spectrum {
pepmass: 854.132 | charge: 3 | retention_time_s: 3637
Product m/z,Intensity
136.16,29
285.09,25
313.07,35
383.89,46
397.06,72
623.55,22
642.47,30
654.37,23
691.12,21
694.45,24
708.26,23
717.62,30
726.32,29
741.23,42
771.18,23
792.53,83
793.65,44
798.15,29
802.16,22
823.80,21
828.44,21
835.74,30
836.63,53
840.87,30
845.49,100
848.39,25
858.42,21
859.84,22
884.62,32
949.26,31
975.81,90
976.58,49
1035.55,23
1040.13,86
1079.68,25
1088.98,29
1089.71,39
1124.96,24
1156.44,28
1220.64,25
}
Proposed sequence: AVAAAVKPGDVVYVEAIDPAKGTYR
How sure: fairly high
Elemental formula: C116H186N30O35
Protein match: Penicillin-binding protein 1A (TK0001_1885, A0A2N9AMA2)
Species: Methylorubrum extorquens
Order taken from the database: A1-A4, V6-K7, P8-D10, V11-V14, E15-A16, I17-D18, P19-R25
Matched peaks: 792.53 = y7; 1220.64 = y11; 840.87 = y15++; 975.81 = y18++; 1088.98 = y20++; 1124.96 = y21++; 313.07 = b4; 771.18 = b16++; 285.09 = a4; 708.26 = b8 or b22+++; 726.32 = b15-H2O++ or y20+++; 848.39 = p-H2O+++; 136.16 = imm. Y; 793.65 = y7 isotope

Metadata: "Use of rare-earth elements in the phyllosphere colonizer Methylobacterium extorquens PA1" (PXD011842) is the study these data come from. The sample under study is from Methylorubrum extorquens PA1. The sample: strain: PA1; material: bacterial cells; setting: in planta (Arabidopsis thaliana phyllosphere). enzyme=trypsin. The instrument was Orbitrap Fusion, and the fragmentation method was HCD. Fragment masses are of low resolution, good to about 0.5 m/z.